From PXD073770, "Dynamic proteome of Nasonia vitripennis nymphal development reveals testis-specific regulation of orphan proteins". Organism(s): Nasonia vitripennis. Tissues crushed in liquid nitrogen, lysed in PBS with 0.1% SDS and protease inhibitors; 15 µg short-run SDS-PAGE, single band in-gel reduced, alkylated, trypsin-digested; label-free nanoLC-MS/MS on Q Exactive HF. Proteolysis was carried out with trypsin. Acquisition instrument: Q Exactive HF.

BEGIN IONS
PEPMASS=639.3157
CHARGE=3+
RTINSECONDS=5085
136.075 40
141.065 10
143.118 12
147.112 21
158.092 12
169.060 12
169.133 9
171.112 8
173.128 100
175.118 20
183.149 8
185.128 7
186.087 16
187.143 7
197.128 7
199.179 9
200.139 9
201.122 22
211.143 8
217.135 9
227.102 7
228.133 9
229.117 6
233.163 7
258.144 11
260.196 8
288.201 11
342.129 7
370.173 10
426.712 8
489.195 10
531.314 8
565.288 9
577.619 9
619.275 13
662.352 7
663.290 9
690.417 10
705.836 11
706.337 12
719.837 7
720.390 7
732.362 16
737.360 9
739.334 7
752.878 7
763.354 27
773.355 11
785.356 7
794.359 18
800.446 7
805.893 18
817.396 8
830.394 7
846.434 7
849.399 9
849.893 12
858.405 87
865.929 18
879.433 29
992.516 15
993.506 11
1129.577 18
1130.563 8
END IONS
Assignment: ANPEDFIHLFLNNSER
Confidence: very strong, 99%
PTMs: none | Formula: C85H126N24O27 | Monoisotopic mass: 1914.9224 Da | Bond coverage: 9 of 15 | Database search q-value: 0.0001 | Order not shown by the fragments: A1-N2, D5-I7, N12-E15
Peak annotations:
  158.092 a2
  169.060 b2-NH3
  175.118 y1
  186.087 b2
  342.129 internal PED
  489.195 internal PEDF
  565.288 y9^2+
  577.619 y14^3+
  619.275 y5
  732.362 y6
  739.334 internal PEDFIH
  752.878 y12^2+
  817.396 y13^2+
  865.929 y14^2+
  879.433 y7
  992.516 y8
  1129.577 y9